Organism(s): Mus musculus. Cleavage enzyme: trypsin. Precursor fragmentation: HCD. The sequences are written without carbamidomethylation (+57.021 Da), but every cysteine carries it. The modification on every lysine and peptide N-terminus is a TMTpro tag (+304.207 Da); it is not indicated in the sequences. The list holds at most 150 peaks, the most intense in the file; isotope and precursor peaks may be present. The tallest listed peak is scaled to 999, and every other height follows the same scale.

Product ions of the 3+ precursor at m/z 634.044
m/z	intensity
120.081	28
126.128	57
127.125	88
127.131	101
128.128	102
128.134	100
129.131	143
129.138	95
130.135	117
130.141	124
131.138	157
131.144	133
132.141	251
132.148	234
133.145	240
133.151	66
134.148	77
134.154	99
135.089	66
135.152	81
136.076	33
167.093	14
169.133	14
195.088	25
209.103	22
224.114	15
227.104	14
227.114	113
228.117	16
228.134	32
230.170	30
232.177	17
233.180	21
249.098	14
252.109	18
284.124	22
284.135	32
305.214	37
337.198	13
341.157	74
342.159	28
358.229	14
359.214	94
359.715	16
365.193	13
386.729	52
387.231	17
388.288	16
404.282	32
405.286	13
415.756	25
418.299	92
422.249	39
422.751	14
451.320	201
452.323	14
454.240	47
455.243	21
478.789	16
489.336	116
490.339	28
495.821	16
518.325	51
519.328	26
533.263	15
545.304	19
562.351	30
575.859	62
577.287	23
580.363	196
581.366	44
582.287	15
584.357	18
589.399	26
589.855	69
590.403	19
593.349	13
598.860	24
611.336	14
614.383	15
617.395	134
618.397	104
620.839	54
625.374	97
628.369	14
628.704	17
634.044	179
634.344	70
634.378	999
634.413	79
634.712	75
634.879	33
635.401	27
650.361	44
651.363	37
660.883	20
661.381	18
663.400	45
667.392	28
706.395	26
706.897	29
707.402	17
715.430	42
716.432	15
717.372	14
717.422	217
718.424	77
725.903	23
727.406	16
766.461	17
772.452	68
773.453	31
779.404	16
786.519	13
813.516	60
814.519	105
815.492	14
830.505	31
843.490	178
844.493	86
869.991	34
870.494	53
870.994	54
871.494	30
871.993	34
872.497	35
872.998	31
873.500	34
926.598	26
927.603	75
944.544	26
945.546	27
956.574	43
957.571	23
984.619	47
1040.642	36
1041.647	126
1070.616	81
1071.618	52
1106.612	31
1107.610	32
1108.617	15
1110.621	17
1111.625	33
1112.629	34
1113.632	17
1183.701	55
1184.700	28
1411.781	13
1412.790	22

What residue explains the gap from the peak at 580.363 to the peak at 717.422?
The spacing of 137.059 matches histidine (H), whose residue mass is 137.059.

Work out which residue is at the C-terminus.
K, lysine.

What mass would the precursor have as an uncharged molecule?
First m/z − 1.00728, then × 3: 1899.110 Da.

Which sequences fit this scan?
LAPEGALNIHEK 99%

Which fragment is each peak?
- 126.128: reporter ion
- 127.125: reporter ion
- 127.131: reporter ion
- 128.128: reporter ion
- 128.134: reporter ion
- 129.131: reporter ion
- 129.138: reporter ion
- 130.135: reporter ion
- 130.141: reporter ion
- 131.138: reporter ion
- 131.144: reporter ion
- 132.141: reporter ion
- 132.148: reporter ion
- 133.145: reporter ion
- 133.151: reporter ion
- 134.148: reporter ion
- 134.154: reporter ion
- 135.152: reporter ion
- 284.124: internal-PEG
- 305.214: whole tag
- 359.214: y3++
- 359.715: y3++ 13C
- 365.193: internal-NIH
- 415.756: y4++
- 418.299: b1
- 451.320: y1
- 452.323: y1 13C
- 489.336: b2
- 490.339: b2 13C
- 562.351: y2-H2O
- 580.363: y2
- 581.366: y2 13C
- 582.287: internal-PEGALN
- 593.349: y8++
- 628.369: parent-NH3+++
- 628.704: parent-NH3+++ 13C
- 634.044: parent+++
- 660.883: b10++
- 661.381: b10++ 13C
- 706.395: y10++
- 706.897: y10++ 13C
- 707.402: y10++ 13C2
- 715.430: b4
- 716.432: b4 13C
- 717.422: y3
- 718.424: y3 13C
- 772.452: b5
- 773.453: b5 13C
- 815.492: a6
- 830.505: y4
- 843.490: b6
- 844.493: b6 13C
- 944.544: y5
- 945.546: y5 13C
- 956.574: b7
- 957.571: b7 13C
- 1070.616: b8
- 1071.618: b8 13C
- 1183.701: b9
- 1184.700: b9 13C
- 1411.781: y10
- 1412.790: y10 13C

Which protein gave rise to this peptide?
Phosphatidylinositol transfer protein alpha isoform (Pitpna, P53810), residues 76 to 87.